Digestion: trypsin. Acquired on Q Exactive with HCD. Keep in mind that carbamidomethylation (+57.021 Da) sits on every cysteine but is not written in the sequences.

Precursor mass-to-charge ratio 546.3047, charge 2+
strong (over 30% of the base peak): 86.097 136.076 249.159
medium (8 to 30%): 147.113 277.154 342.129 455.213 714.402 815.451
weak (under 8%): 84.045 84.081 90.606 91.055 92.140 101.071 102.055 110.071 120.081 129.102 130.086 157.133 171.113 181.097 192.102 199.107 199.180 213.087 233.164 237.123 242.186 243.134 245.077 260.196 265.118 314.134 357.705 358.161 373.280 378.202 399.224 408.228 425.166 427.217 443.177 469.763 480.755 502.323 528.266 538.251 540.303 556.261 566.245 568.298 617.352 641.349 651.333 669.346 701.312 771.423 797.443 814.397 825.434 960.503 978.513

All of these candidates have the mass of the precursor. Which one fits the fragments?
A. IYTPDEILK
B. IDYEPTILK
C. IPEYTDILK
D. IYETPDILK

IYTPDEILK (A).

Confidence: 99%
Peak identities:
- 84.05: immonium E-H2O
- 84.08: immonium K-NH3
- 86.10: immonium L/I
- 102.06: immonium E
- 129.10: y1-H2O
- 130.09: y1-NH3
- 136.08: immonium Y
- 147.11: y1
- 171.11: internal TP-CO
- 181.10: internal TP-H2O
- 199.11: internal TP
- 213.09: internal PD
- 237.12: internal YT-CO
- 242.19: y2-H2O
- 243.13: internal EI
- 245.08: internal DE
- 249.16: a2
- 260.20: y2
- 265.12: internal YT
- 277.15: b2
- 314.13: internal TPD
- 342.13: internal PDE
- 357.71: y6 2+
- 358.16: internal DEI
- 373.28: y3
- 378.20: b3
- 399.22: y7-H2O 2+
- 408.23: y7 2+
- 443.18: internal TPDE
- 455.21: internal PDEI
- 480.76: y8-H2O 2+
- 502.32: y4
- 568.30: internal PDEIL
- 617.35: y5
- 701.31: b6-H2O
- 714.40: y6
- 797.44: y7-H2O
- 814.40: b7-H2O
- 815.45: y7
- 960.50: y8-H2O
- 978.51: y8